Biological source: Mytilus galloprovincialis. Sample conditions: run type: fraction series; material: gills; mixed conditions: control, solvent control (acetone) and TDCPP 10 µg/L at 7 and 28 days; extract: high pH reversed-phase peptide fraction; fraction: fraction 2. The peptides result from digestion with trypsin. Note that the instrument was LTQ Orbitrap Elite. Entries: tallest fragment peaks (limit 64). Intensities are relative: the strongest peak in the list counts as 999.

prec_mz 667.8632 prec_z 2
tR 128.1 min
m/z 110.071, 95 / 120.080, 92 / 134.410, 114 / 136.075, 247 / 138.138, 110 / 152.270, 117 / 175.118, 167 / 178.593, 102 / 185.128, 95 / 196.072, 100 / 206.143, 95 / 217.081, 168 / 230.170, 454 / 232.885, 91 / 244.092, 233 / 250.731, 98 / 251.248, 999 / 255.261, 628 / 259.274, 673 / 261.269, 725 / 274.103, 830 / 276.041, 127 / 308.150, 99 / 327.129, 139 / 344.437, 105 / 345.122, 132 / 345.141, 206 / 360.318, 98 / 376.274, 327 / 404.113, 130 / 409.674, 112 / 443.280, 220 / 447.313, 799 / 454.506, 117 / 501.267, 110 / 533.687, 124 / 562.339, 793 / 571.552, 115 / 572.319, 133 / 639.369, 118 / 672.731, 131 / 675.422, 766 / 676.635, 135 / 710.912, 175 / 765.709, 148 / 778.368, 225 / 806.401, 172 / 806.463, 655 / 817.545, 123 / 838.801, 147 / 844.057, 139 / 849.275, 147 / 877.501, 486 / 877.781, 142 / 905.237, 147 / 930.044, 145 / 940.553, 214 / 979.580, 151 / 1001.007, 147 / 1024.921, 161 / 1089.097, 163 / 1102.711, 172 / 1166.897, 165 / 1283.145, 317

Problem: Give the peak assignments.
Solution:
376.274  y1 +K[TMT6plex]
447.313  y2 +A
562.339  y3 +D
675.422  y4 +L
806.463  y5 +M
877.501  y6 +A
217.081  b2 +TD
274.103  b3 +G
345.141  b4 +A
327.129  b4-18
244.092  internal DGA
230.170  tag ion

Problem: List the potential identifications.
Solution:
1. TDGALAMLDAK[TMT6plex] 99%

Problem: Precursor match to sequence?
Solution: Error in ppm: +0.3 (calculated m/z 667.8630).

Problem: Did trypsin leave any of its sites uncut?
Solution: There are none.

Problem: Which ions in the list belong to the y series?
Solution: y1, y2, y3, y4, y5 and y6.